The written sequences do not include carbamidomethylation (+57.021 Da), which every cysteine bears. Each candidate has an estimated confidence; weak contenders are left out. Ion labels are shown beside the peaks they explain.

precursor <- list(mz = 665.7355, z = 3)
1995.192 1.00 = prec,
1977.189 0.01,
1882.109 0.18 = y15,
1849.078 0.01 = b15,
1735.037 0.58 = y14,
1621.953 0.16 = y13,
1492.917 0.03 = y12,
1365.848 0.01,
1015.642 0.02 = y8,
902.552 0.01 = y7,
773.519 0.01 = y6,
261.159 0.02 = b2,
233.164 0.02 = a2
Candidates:
* LFLEQIHVLEK(+86.04)SLVLK [fair, 80%]
* another sequence or form [speculative, 20%]
Observed mass: 1994.185 Da

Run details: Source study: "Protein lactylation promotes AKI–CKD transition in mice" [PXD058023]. The sample was prepared from Mus musculus. The sample: material: kidney. For digestion, trypsin was used. Instrument = timsTOF Pro. The software merged each recognised isotope cluster into one peak at charge 1.